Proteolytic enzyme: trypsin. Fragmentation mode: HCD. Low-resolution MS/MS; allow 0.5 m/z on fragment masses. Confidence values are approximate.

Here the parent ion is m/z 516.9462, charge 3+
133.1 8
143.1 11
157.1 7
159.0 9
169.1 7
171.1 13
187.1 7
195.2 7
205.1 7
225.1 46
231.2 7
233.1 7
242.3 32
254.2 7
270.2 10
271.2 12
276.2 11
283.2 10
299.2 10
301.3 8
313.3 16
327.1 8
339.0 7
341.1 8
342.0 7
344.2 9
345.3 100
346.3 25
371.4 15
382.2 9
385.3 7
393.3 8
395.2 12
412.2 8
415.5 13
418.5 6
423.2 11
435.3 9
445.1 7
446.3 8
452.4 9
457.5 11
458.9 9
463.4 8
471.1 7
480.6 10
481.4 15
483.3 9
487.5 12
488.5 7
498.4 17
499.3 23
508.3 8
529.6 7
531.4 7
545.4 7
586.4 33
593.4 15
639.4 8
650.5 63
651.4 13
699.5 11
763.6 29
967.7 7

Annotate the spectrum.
{"435.3": "y3", "593.4": "y5", "650.5": "y6", "763.6": "y7", "967.7": "y9", "242.3": "b3", "639.4": "b8", "270.2": "y2-H2O", "271.2": "y2-NH3", "313.3": "a4", "651.4": "y6 13C"}

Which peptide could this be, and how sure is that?
AGLVGLAGM[Oxidation]IGSAM[Oxidation]LR [very strong, 99%]

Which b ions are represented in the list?
b3 and b8.

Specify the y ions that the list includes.
y3, y5, y6, y7 and y9.